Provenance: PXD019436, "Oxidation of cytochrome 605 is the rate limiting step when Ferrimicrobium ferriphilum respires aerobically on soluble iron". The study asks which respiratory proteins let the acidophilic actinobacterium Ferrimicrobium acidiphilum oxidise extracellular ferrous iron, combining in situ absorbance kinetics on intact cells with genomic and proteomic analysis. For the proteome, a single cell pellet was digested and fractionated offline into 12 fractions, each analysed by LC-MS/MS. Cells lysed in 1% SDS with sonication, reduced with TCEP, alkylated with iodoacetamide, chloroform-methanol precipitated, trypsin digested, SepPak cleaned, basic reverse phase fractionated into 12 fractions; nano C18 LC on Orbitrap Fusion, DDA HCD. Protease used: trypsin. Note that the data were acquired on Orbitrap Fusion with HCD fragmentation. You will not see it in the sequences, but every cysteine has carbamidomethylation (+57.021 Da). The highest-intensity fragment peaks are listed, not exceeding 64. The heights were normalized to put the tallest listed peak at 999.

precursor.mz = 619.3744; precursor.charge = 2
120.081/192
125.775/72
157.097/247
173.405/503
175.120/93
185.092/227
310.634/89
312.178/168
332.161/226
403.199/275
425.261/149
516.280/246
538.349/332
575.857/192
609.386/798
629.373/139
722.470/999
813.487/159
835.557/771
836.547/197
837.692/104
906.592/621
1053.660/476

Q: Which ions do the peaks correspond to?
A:
* 120.081 = imm(F)
* 157.097 = a2
* 175.120 = y1
* 185.092 = b2
* 312.178 = y2
* 332.161 = b3
* 403.199 = b4
* 425.261 = y3
* 516.280 = b5
* 538.349 = y4
* 575.857 = y10++
* 609.386 = y5
* 629.373 = b6
* 722.470 = y6
* 813.487 = b8
* 835.557 = y7
* 906.592 = y8
* 1053.660 = y9

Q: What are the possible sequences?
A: SPFALLALIHR (high)

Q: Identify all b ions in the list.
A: b2, b3, b4, b5, b6 and b8.